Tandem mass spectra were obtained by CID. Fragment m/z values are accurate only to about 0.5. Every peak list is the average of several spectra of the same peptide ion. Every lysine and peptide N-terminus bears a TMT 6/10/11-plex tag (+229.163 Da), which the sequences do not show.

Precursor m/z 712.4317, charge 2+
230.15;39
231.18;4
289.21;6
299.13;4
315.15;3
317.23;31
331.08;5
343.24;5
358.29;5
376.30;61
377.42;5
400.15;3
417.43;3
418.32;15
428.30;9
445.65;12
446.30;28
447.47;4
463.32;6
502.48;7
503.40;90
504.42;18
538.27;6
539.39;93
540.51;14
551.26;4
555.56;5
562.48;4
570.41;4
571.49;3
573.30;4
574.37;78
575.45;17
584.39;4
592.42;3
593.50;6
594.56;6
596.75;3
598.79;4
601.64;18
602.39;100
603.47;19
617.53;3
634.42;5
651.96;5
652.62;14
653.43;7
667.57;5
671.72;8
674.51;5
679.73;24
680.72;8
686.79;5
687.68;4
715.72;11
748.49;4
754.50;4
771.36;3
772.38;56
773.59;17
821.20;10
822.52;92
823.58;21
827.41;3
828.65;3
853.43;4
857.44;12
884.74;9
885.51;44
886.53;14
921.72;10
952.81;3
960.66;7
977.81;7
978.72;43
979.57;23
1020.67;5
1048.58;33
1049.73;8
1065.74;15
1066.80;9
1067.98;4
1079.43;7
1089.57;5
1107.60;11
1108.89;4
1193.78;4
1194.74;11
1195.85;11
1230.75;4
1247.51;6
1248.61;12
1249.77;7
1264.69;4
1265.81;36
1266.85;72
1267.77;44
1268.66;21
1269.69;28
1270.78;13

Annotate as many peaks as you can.
- 376.30: y1
- 539.39: y2
- 652.62: y3
- 822.52: y5
- 921.72: y6
- 978.72: y7
- 1107.60: y8
- 317.23: b1
- 446.30: b2
- 503.40: b3
- 602.39: b4
- 772.38: b6
- 885.51: b7
- 1048.58: b8
- 358.29: y1-H2O
- 634.42: y3-H2O
- 960.66: y7-H2O
- 428.30: b2-H2O
- 584.39: b4-H2O
- 754.50: b6-H2O
- 289.21: a1
- 418.32: a2
- 1020.67: a8
- 377.42: y1 isotope
- 447.47: b2 isotope
- 504.42: b3 isotope
- 540.51: y2 isotope
- 603.47: b4 isotope
- 653.43: y3 isotope
- 823.58: y5 isotope
- 886.53: b7 isotope
- 979.57: y7 isotope
- 1049.73: b8 isotope

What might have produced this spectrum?
SEGVLGLYK
Match confidence: 99%

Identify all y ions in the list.
y1, y2, y3, y5, y6, y7 and y8.

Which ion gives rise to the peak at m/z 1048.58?
m/z 1048.58, ion b8, the first 8 residues (SEGVLGLY), charge 1+.

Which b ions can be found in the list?
b1, b2, b3, b4, b6, b7 and b8.